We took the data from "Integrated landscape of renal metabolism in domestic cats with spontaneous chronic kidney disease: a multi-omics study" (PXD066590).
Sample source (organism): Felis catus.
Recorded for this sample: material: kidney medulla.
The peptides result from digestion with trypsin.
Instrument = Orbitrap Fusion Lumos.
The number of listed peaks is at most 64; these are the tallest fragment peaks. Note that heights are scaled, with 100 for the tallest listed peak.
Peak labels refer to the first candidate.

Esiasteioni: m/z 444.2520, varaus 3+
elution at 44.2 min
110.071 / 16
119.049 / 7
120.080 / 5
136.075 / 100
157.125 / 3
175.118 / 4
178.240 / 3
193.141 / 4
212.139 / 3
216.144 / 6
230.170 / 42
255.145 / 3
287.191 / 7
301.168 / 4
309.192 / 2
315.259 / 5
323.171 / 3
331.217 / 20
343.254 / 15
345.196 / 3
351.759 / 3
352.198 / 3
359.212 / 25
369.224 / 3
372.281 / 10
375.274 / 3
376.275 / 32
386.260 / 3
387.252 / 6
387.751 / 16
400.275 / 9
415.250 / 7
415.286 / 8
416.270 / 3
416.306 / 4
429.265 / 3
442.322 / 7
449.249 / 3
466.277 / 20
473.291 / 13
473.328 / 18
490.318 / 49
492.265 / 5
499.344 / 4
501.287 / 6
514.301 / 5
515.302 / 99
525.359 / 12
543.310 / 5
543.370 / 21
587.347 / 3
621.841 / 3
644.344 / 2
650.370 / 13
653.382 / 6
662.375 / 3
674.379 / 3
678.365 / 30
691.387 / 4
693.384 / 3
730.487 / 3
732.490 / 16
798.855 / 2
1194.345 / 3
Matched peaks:
376.275,y1
490.318,y2
653.382,y3
287.191,b1
400.275,b2
515.302,b3
678.365,b4
473.291,y2-NH3
372.281,a2
650.370,a4
136.075,imm Y
230.170,tag ion
Peptide: [+229.1629]-GIDYYNK[+229.1629] (very high)
Chemical formula: C56[13C]8H97N11[15N]2O17 | Monoisotopic mass: 1329.7334 Da | Precursor neutral mass: 1329.734 Da | Order not shown by the fragments: none